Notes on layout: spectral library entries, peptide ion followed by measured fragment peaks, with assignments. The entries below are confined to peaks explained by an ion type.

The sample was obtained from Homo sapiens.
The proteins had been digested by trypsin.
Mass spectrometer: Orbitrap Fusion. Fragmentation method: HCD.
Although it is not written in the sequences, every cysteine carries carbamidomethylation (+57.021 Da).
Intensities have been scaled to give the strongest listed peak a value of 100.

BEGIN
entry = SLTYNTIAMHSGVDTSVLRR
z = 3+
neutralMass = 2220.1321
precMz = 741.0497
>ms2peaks
136.075  6 imm Y, 173.128  69 a_2, 175.119  16 y_1, 201.124  28 b_2, 237.122  24 int(TY-CO),
265.117  4 int(TY), 284.161  15 b_3-H2O, 302.170  16 b_3, 366.230  12 y_6^2+, 480.211  4 int(TYNT),
613.828  26 y_11^2+, 679.352  29 y_12^2+, 714.873  87 y_13^2+, 731.457  33 y_6, 762.911  4 y_14-NH3^2+,
771.411  48 y_14^2+, 813.434  5 y_15-NH3^2+, 821.939  59 y_15^2+, 869.947  16 y_16-H2O^2+, 870.451  36 y_16-NH3^2+,
878.958  100 y_16^2+, 951.983  16 y_17-NH3^2+, 960.493  71 y_17^2+, 1002.002  12 y_18-H2O^2+, 1002.513  29 y_18-NH3^2+,
1011.019  88 y_18^2+
END
Match confidence: 99%